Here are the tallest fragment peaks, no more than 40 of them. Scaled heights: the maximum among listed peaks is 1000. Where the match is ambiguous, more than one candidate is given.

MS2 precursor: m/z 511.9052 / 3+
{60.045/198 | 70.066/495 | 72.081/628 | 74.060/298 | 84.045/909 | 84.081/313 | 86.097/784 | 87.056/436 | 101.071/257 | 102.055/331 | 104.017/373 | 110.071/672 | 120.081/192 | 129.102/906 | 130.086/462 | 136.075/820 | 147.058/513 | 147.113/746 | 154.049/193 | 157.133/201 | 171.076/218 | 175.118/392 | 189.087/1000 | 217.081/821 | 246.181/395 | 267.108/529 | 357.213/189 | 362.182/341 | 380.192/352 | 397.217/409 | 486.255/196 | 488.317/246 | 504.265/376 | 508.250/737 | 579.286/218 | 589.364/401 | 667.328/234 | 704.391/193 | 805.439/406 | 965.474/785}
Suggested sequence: HELQANC(pam)YEEVK
Probability correct: 99%
Mods: propionamide on C7; Molecular formula: C65H100N18O23S; Precursor error: +0.5 ppm; Share of listed intensity explained: 61%; Source protein: Cofilin-1 (CFL1, P23528); Species: Homo sapiens; Measured neutral mass: 1532.694 Da; Residues the ladder does not order: H1-E2, N6-C7
Matched peaks:
imm(V)	72.081
y1++	74.060
imm(E-H2O)	84.045
imm(K-NH3)	84.081
imm(L/I)	86.097
imm(N)	87.056
imm(Q)	101.071
imm(E)	102.055
imm(H)	110.071
y1-H2O	129.102
y1-NH3	130.086
imm(Y)	136.075
y1	147.113
y2	246.181
b2	267.108
y3-H2O	357.213
b3-H2O	362.182
b3	380.192
y4-H2O	486.255
y4	504.265
b4	508.250
b5	579.286
y5	667.328
Probably mixed in: SETDTSLIR, 2+, precursor 511.26. Ions: y1 175.118, b2 217.081, y4 488.317, y5 589.364, y6 704.391, y7 805.439

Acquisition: The sample was prepared from Homo sapiens. Proof-of-concept study creating L-DOPA-containing peptides by enzymatic tyrosinase conversion of a whole-proteome digest, to support detection of L-DOPA misincorporation into proteins. A pooled digest of untreated SH-SY5Y neuroblastoma cells was analysed unconverted and after tyrosinase conversion at three enzyme-to-peptide ratios. Experimental condition: strain: SH-SY5Y; material: cell lysate tryptic digest (pooled, untreated cells); treatment: none (unconverted control digest); dose: none. The enzyme used for digestion was trypsin. Spectra were acquired on Q Exactive.